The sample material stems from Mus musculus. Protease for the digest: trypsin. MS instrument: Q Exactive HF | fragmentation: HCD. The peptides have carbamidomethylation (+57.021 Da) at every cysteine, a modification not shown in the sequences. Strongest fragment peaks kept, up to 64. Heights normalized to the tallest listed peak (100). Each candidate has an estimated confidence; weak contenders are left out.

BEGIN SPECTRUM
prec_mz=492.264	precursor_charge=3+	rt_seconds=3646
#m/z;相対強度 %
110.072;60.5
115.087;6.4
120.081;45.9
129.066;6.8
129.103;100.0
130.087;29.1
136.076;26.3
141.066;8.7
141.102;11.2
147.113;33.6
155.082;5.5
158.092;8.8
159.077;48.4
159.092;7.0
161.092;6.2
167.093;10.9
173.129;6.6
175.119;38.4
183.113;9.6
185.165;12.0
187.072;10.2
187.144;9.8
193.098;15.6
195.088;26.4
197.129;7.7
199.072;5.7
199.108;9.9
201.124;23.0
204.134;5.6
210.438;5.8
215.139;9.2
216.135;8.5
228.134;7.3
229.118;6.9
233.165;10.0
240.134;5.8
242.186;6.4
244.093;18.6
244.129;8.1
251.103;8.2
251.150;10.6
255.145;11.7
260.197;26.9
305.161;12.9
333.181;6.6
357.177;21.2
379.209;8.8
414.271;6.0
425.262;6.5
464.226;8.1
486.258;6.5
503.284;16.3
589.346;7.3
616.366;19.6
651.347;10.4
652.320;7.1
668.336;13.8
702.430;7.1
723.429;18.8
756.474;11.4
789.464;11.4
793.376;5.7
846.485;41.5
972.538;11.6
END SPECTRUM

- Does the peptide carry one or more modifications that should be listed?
  Modifications to report: none.

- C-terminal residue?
  Lysine, K.

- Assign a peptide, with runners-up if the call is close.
  DATSKDQLINELK
Assignment confidence: 99%

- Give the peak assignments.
  y1-H2O+ 129.103, y1-NH3+ 130.087, y1+ 147.113, a2+ 159.077, b2+ 187.072, y2-H2O+ 242.186, y2+ 260.197, int. DQL 357.177, precursor-H2O+++ 486.258, y4+ 503.284, y5+ 616.366, y8+ 972.538

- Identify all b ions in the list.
  b2.

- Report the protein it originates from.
  Golgin subfamily A member 3 (Golga3, P55937), residues 854 to 866.